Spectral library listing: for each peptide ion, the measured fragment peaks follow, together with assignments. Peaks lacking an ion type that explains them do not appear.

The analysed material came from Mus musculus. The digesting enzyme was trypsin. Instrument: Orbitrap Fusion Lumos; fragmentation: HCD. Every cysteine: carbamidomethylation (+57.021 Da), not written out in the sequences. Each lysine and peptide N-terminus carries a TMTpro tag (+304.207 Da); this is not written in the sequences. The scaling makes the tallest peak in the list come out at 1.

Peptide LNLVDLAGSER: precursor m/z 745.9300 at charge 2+
102.055 0.09 imm(E)
112.087 0.04 imm(R-NH3)
158.092 0.05 y1-NH3+
175.119 0.35 y1+
305.215 0.39 whole tag
390.304 0.14 a1+
418.299 0.25 b1+
431.185 0.08 y4-NH3+
448.217 0.08 y4+
519.253 0.08 y5+
532.340 0.10 b2+
632.337 1.00 y6+
645.426 0.20 b3+
859.522 0.30 b5+
959.520 0.10 y9+
1073.565 0.28 y10+
How sure: 90%
Close rivals: INLVDLAGSER (prob. 10%)

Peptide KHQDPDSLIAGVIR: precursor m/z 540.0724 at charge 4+
110.071 0.26 imm(H)
175.119 0.32 y1+
213.087 0.13 internal-DP
228.135 0.07 internal-AGV
271.176 0.09 y2-NH3+
282.109 0.12 internal-PDS-H2O
300.118 0.11 internal-PDS
305.214 0.31 whole tag
334.883 0.08 b3+++
369.261 0.11 b1++
373.225 0.69 b4+++
387.271 0.06 y3+
437.791 0.36 b2++
443.918 0.32 b6+++
444.293 0.44 y4+
472.928 0.20 b7+++
501.821 0.21 b3++
515.330 1.00 y5+
559.335 0.96 b4++
628.415 0.57 y6+
665.378 0.15 b6++
699.885 0.31 b7-H2O++
708.886 0.20 b7++
741.499 0.10 y7+
756.425 0.15 b8-H2O++
765.433 0.09 b8++
828.535 0.17 y8+
943.559 0.06 y9+
1040.609 0.18 y10+
How sure: 99%

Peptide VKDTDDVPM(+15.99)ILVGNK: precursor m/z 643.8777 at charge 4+
245.096 0.27 internal-PM(+15.99)
305.215 0.06 whole tag
358.180 0.09 internal-PM(+15.99)I
404.283 0.01 b1+
418.797 0.02 b2++
451.321 0.20 y1+
471.265 0.03 internal-PM(+15.99)IL
476.310 0.07 b3++
526.834 0.02 b4++
565.363 0.07 y2+
584.350 0.05 b5++
605.359 0.03 y3-NH3+
622.385 0.39 y3+
641.861 0.65 b6++
682.390 0.02 b7-H2O++
691.395 1.00 b7++
721.454 0.23 y4+
739.921 0.05 b8++
813.440 0.39 b9++
834.539 0.05 y5+
869.983 0.07 b10++
917.518 0.02 b11-H2O++
1282.711 0.02 b6+
1381.778 0.03 b7+
How sure: 99%